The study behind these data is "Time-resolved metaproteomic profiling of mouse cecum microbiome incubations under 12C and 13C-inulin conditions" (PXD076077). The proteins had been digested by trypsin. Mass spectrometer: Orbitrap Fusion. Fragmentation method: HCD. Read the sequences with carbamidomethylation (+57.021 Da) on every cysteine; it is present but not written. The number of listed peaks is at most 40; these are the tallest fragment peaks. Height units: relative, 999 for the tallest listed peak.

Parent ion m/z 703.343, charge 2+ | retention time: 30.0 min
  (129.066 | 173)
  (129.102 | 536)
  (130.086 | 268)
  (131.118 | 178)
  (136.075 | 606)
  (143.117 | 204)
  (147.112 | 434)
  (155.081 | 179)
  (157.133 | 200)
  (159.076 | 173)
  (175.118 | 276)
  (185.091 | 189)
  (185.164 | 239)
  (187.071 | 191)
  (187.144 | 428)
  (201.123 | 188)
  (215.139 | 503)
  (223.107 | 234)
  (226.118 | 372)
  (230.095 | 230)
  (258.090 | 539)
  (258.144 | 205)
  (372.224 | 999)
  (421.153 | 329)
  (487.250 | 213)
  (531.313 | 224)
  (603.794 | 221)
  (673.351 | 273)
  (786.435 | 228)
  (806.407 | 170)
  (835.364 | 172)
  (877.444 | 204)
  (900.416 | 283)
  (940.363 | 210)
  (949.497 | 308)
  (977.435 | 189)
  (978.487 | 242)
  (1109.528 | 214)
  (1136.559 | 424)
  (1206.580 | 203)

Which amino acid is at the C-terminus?
K = lysine.

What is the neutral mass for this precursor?
1404.671 Da, where the mass equals 2 times (m/z − 1.00728).

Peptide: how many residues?
It contains 13 residues.

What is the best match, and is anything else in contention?
GAAPCYISVDPQK (0.99)

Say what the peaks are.
129.066 → b2
129.102 → y1-H2O
130.086 → y1-NH3
136.075 → immonium Y
147.112 → y1
258.144 → y2-NH3
372.224 → y3
421.153 → internal PCY
487.250 → y4
603.794 → y10(2+)
673.351 → y6
786.435 → y7
949.497 → y8
1109.528 → y9
1206.580 → y10

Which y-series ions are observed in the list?
y1, y3, y4, y6, y7, y8, y9 and y10.

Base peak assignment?
The signal at m/z 372.224 is annotated y3: the last 3 residues (PQK), charge 1+.